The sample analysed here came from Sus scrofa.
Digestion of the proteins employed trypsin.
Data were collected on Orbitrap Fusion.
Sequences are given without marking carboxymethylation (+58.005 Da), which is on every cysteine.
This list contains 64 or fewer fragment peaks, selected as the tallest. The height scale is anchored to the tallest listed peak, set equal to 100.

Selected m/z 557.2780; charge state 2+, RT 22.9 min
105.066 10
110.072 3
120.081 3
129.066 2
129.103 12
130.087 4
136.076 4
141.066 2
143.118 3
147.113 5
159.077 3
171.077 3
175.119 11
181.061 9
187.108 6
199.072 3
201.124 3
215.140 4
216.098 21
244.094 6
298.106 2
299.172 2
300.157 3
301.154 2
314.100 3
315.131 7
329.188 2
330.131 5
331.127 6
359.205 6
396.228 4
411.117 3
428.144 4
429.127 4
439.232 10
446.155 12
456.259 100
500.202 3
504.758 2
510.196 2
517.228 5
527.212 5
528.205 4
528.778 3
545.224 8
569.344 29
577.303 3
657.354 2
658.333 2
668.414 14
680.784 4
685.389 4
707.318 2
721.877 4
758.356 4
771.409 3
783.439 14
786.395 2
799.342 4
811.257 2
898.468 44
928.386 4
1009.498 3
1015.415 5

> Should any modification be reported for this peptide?
None.

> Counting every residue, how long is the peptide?
The peptide is 10 residues long.

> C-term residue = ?
Residue: arginine (R).

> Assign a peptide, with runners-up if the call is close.
SQDDVIPPSR
Estimated probability: 99%

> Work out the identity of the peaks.
- 175.119: y1 +R
- 359.205: y3 +PS
- 456.259: y4 +P
- 569.344: y5 +I
- 668.414: y6 +V
- 783.439: y7 +D
- 898.468: y8 +D
- 216.098: b2 +SQ
- 331.127: b3 +D
- 446.155: b4 +D
- 545.224: b5 +V
- 439.232: y4-NH3
- 1009.498: y9-NH3
- 504.758: y9-H2O++
- 199.072: b2-NH3
- 314.100: b3-NH3
- 428.144: b4-H2O
- 429.127: b4-NH3
- 527.212: b5-H2O
- 517.228: a5
- 244.094: int(QD)
- 330.131: int(DDV)

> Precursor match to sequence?
Error in ppm: -4.3 (calculated m/z 557.2804).

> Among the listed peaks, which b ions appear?
b2, b3, b4 and b5.

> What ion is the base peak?
m/z 456.259 represents y4, namely the last 4 residues (PPSR), charge 1+.